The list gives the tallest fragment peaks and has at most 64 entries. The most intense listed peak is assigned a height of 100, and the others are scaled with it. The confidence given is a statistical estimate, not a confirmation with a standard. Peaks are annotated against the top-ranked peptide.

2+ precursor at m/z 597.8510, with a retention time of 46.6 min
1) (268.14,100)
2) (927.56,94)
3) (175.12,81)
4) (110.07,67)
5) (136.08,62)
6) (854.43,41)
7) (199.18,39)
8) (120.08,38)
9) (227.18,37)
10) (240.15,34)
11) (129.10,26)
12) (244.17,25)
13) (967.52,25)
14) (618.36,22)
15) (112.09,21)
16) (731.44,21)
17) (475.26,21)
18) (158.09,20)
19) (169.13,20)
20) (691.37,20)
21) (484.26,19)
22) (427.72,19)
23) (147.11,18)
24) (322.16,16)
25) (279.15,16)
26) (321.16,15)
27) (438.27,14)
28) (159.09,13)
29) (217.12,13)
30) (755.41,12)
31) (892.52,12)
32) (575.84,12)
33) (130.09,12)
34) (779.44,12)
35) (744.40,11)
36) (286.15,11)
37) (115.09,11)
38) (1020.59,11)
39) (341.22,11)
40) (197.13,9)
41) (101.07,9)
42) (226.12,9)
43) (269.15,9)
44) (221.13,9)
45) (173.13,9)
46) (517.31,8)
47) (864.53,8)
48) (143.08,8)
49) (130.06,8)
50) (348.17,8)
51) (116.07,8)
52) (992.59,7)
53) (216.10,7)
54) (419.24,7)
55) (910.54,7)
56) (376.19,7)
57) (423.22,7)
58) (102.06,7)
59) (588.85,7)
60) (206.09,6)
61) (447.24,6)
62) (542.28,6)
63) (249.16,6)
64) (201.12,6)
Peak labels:
y1	175.12
y4	517.31
y5	618.36
y6	731.44
y8	927.56
b2	268.14
b7	779.44
b8	892.52
b9	1020.59
y1-NH3	158.09
y2-NH3	286.15
y8-NH3	910.54
b3-NH3	348.17
b4-NH3	447.24
a2	240.15
a8	864.53
a9	992.59
precursor-H2O++	588.85
Imm-Q	101.07
Imm-R-NH3	112.09
Candidates, best first:
1. (-17.03)-QRPVLTTLQR, probability 99%
Molecular formula: C52H91N17O15
Theoretical neutral mass: 1193.6881 Da
Precursor mass error: -0.5 ppm
Matched intensity: 40%
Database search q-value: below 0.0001
Protein's organism: Drosophila melanogaster

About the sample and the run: The sample comes from Drosophila melanogaster. The protease here was trypsin. The measurements used Q Exactive as the mass spectrometer and HCD for fragmentation.